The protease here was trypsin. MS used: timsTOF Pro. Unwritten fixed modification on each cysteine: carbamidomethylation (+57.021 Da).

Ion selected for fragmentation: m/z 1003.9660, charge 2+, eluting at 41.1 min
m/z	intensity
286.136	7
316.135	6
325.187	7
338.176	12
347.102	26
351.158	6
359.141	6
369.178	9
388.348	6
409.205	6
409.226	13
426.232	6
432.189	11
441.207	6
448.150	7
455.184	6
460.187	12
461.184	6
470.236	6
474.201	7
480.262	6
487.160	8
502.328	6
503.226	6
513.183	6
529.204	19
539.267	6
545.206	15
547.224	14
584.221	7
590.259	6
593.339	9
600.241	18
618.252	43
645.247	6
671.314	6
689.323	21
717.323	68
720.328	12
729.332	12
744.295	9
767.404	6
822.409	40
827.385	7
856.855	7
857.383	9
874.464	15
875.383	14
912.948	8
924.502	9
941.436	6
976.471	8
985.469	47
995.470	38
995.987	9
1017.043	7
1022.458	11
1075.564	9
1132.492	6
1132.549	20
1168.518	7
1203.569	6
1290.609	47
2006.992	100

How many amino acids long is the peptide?
Number of residues: 19.

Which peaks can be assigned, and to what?
338.176 y2, 347.102 b3, 409.226 y3, 432.189 a4, 460.187 b4, 480.262 y4, 529.204 b5-H2O, 547.224 b5, 590.259 a6, 593.339 y5, 600.241 b6-H2O, 618.252 b6, 689.323 a7, 717.323 b7, 822.409 y8, 857.383 b9-H2O, 875.383 b9, 985.469 y9, 995.470 prec-NH3++, 1022.458 b10, 1132.549 y10, 1203.569 y11, 1290.609 y12

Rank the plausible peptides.
CEGLSAVSAFYGGDIAAYR (confidence 99%)

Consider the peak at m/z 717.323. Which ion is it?
That's b7 at m/z 717.323, in other words the first 7 residues (CEGLSAV), charge 1+.

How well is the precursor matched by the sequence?
The mass error is -1.5 ppm, as the calculated m/z is 1003.9675.